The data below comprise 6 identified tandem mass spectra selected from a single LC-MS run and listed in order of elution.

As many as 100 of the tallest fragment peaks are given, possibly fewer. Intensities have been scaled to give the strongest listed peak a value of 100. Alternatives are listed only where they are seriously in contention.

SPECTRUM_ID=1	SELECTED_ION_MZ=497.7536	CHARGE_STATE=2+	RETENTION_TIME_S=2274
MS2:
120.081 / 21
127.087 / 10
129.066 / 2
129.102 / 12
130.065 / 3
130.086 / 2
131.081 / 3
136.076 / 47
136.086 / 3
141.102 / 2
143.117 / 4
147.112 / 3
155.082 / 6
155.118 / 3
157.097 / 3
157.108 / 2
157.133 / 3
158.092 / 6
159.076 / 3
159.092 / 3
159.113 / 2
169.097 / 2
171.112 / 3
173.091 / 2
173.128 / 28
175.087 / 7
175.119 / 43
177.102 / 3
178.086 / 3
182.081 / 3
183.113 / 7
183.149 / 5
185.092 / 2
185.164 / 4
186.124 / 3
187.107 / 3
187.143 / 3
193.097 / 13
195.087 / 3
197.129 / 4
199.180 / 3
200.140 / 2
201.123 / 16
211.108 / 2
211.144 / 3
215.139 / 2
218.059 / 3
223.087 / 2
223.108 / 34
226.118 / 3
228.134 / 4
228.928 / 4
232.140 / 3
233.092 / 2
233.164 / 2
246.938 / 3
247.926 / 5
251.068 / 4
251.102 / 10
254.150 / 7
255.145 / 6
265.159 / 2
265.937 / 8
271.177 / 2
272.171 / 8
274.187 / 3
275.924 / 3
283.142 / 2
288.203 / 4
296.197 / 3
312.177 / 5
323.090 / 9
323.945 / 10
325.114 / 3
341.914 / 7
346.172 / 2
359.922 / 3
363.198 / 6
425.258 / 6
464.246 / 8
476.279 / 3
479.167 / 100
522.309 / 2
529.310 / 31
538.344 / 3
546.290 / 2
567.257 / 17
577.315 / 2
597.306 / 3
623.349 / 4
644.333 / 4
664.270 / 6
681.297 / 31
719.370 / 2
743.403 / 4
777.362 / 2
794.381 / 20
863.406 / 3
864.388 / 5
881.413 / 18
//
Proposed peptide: LSLNCTSTR
ID confidence: 90%
Lower-ranked matches: -
Protein: WD repeat-containing protein 35 (PTSG_05546, F2UBI5)
Peak identities: y1-H2O 157.108, y1-NH3 158.092, a2 173.128, y1 175.119, b2-H2O 183.113, b2 201.123, b3-H2O 296.197, y3-NH3 346.172, y3 363.198, y4 464.246, y5 567.257, y6-NH3 664.270, y6 681.297, y7-NH3 777.362, y7 794.381, y8-H2O 863.406, y8-NH3 864.388, y8 881.413

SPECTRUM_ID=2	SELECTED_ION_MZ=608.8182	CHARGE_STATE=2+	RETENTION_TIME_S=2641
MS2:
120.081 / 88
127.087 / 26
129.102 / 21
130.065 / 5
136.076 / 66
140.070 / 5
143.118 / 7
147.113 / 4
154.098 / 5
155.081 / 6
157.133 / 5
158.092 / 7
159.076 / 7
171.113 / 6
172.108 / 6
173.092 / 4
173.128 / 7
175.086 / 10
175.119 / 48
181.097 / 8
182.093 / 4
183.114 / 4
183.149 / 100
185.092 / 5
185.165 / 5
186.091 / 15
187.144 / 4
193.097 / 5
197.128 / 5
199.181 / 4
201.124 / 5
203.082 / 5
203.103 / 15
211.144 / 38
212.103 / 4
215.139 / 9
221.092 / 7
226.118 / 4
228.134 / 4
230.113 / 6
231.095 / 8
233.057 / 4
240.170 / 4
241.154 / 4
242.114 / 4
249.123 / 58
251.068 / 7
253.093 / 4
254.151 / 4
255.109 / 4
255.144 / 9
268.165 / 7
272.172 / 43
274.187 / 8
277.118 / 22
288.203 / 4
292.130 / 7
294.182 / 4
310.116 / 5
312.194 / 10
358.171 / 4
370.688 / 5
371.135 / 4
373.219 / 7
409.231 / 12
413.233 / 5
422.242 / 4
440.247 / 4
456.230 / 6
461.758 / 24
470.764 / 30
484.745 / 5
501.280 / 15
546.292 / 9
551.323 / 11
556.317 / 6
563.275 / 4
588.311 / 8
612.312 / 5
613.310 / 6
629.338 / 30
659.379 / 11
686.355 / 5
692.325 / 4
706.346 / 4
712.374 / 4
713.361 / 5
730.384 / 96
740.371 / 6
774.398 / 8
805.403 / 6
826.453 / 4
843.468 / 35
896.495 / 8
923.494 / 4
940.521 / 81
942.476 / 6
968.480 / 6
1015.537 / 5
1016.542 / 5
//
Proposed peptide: FEPLTQQTPR
ID confidence: 99%
Lower-ranked matches: -
Mass error: -2.4 ppm
Explained intensity: 62%
Protein: Nucleotidyl transferase domain-containing protein (PTSG_12073, F2U6H0)
Peak identities: immonium F 120.081, y1-NH3 158.092, y1 175.119, internal PL-CO 183.149, internal LT-CO 187.144, internal LT-H2O 197.128, internal PL 211.144, internal TQ-H2O 212.103, internal LT 215.139, internal TQ 230.113, a2 249.123, y2-NH3 255.144, y2 272.172, b2 277.118, internal PLT-H2O 294.182, internal PLT 312.194, internal TQQ 358.171, y3 373.219, y7-H2O++ 413.233, y7++ 422.242, internal PLTQ 440.247, y8-H2O++ 461.758, y8++ 470.764, y4 501.280, y5-NH3 612.312, y5 629.338, y6-H2O 712.374, y6-NH3 713.361, y6 730.384, y7 843.468, y8-NH3 923.494, y8 940.521

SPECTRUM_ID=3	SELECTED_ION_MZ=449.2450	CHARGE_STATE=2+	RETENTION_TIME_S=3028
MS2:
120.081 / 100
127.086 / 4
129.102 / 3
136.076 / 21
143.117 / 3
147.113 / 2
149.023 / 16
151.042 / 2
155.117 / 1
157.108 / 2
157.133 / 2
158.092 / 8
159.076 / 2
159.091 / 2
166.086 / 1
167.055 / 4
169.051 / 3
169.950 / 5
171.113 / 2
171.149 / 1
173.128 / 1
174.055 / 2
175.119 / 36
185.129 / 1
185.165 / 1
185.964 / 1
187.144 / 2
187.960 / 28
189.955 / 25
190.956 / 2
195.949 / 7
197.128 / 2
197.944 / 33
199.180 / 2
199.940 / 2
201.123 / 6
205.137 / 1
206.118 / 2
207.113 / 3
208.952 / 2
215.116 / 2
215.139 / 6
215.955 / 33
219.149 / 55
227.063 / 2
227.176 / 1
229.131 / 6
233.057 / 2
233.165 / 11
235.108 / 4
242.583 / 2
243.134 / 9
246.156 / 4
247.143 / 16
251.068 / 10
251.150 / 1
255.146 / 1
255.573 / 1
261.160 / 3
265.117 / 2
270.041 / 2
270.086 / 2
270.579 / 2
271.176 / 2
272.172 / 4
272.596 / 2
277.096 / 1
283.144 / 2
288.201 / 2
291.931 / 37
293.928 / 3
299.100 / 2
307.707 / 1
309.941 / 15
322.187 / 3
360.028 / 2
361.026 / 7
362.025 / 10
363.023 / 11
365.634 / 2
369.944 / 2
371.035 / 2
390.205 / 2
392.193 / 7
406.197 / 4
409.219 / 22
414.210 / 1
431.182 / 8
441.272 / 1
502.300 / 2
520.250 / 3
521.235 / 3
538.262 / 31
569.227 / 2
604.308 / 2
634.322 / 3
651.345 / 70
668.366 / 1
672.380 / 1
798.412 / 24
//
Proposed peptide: VFLEYAR
ID confidence: 99%
Lower-ranked matches: -
Mass error: -0.2 ppm
Explained intensity: 55%
Protein: non-specific serine/threonine protein kinase (PTSG_06973, F2UFC3)
Peak identities: immonium F 120.081, immonium Y 136.076, y1-H2O 157.108, y1-NH3 158.092, y1 175.119, internal YA-CO 207.113, internal LE-CO 215.139, a2 219.149, b2-H2O 229.131, internal FL-CO 233.165, internal YA 235.108, internal LE 243.134, y2 246.156, b2 247.143, internal FL 261.160, internal FLE 390.205, y3-NH3 392.193, internal LEY 406.197, y3 409.219, y4-H2O 520.250, y4-NH3 521.235, y4 538.262, b5-H2O 634.322, y5 651.345, y6 798.412

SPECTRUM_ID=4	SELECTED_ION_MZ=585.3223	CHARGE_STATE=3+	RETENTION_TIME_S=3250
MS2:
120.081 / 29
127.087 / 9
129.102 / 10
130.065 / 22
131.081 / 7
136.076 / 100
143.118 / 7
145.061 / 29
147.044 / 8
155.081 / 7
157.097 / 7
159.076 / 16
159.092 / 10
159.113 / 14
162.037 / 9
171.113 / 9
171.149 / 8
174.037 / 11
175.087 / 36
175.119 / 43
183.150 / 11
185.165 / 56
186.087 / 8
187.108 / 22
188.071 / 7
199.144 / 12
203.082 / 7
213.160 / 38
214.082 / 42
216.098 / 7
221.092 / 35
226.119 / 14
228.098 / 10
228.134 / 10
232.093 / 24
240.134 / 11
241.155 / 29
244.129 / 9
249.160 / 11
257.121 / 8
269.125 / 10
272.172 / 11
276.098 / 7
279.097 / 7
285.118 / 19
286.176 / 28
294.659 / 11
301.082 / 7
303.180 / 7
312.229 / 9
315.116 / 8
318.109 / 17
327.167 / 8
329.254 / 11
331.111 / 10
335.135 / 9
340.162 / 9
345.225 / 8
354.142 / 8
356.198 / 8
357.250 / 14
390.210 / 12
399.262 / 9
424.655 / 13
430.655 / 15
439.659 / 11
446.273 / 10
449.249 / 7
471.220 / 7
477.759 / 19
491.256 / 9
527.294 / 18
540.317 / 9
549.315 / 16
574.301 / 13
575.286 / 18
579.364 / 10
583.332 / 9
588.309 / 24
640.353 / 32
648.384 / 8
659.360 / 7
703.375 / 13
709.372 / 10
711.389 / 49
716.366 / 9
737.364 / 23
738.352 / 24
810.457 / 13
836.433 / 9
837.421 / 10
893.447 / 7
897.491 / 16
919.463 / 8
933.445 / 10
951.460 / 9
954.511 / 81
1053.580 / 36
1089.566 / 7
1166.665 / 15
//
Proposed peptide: SGSASVVLVGSVAGHTGIR
ID confidence: 99%
Lower-ranked matches: -
Mass error: -1.8 ppm
Explained intensity: 35%
Protein: Cinnamyl-alcohol dehydrogenase family/CAD family (PTSG_01107, F2U0U2)
Peak identities: b2 145.061, y1 175.119, b3-H2O 214.082, internal GSA 216.098, internal VGS-H2O 226.119, internal VAG 228.134, b3 232.093, internal VGS 244.129, b4-H2O 285.118, internal SVV 286.176, internal VVL 312.229, y3 345.225, y7++ 356.198, internal SVVL 399.262, y4 446.273, y9++ 449.249, b6-H2O 471.220, y10++ 477.759, y11++ 527.294, y5 583.332, y6 640.353, y7 711.389, y8 810.457, y9 897.491, y10 954.511, y11 1053.580, y12 1166.665

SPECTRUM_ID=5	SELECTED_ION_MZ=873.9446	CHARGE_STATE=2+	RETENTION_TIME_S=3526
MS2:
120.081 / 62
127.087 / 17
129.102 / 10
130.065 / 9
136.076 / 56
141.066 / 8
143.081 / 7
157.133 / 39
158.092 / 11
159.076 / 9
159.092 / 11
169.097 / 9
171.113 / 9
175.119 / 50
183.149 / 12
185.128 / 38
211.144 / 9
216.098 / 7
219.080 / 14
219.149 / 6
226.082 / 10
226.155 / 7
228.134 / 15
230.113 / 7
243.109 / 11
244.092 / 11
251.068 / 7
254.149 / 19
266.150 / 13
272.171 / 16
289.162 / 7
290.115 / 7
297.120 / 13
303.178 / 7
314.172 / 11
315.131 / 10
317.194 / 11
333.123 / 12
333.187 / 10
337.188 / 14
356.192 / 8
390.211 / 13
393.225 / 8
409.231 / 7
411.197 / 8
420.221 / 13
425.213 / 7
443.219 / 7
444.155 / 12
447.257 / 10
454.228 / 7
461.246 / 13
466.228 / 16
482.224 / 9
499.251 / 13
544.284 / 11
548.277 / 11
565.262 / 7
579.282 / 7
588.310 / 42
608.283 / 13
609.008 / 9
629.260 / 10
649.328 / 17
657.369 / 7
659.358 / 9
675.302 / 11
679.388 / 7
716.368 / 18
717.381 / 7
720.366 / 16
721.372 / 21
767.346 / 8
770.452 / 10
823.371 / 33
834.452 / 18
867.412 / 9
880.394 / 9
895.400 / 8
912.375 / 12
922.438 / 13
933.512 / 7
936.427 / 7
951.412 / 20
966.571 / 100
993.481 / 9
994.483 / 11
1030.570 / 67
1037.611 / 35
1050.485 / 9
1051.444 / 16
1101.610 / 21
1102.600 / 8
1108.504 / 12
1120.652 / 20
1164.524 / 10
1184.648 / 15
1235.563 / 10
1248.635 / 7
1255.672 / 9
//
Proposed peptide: ALENAM[+15.9949]APVLIM[+15.9949]ATNR
ID confidence: 99%
Lower-ranked matches: -
Mass error: -3.3 ppm
Explained intensity: 39%
Protein: RuvB-like helicase (PTSG_01147, F2U0Y1)
Peak identities: a2 157.133, y1-NH3 158.092, y1 175.119, b2 185.128, y2 289.162, internal AM[+15.9949]A 290.115, internal ENA-H2O 297.120, b3 314.172, internal ENA 315.131, internal NAM[+15.9949] 333.123, y3 390.211, y4 461.246, b5-NH3 482.224, b5 499.251, y5-CH4SO 544.284, y5 608.283, b6-NH3 629.260, y6-CH4SO 657.369, y6 721.372, y7-CH4SO 770.452, y7 834.452, y8 933.512, y9-CH4SO 966.571, y9 1030.570, y10-CH4SO 1037.611, y10 1101.610, y11-CH4SO 1184.648, y11 1248.635
Further peaks fit a co-eluting peptide: ALEEAAIDNGADADAFR (2+), giving y3 393.225, y10 1051.444, y11 1164.524, y12 1235.563

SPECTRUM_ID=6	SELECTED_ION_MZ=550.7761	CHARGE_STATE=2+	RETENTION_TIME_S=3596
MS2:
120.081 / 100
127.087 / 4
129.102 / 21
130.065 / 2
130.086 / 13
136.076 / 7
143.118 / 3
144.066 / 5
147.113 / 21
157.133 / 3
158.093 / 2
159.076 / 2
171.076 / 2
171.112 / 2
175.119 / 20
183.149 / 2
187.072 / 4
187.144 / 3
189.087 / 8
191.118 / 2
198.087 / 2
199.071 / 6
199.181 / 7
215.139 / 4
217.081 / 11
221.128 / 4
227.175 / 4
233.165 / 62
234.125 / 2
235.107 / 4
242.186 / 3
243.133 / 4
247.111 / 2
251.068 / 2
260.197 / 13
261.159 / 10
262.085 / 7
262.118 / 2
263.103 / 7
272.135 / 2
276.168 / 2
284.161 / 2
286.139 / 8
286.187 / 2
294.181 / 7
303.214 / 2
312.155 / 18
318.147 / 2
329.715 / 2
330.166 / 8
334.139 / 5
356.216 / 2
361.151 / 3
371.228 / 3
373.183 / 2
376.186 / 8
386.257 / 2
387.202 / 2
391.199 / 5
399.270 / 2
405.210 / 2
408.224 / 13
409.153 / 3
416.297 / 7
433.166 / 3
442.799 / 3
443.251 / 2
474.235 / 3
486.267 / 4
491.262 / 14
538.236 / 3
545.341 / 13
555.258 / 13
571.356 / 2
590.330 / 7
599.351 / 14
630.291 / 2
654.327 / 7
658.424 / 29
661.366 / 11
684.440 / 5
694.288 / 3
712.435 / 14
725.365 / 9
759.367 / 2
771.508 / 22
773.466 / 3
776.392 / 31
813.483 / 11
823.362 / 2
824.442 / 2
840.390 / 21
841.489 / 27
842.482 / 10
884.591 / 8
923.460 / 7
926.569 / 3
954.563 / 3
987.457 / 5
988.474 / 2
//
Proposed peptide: LFDAVM[+15.9949]NFK
ID confidence: 99%
Lower-ranked matches: -
Mass error: +0.4 ppm
Explained intensity: 51%
Protein: Elongation factor 2 (PTSG_10759, F2UQA6)
Peak identities: immonium F 120.081, y1-H2O 129.102, y1-NH3 130.086, y1 147.113, a2 233.165, b2 261.159, y2-H2O 276.168, internal DAV 286.139, y2 294.181, internal AVM[+15.9949] 318.147, internal FDA 334.139, internal VM[+15.9949]N 361.151, b3 376.186, y3-NH3 391.199, y3 408.224, internal M[+15.9949]NF 409.153, y4-CH4SO 491.262, y4-NH3 538.236, y4 555.258, y5-CH4SO 590.330, y5 654.327, y6-CH4SO 661.366, y6 725.365, y7-CH4SO 776.392, y7-NH3 823.362, y7 840.390, y8-CH4SO 923.460, y8 987.457

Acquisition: The protease here was trypsin.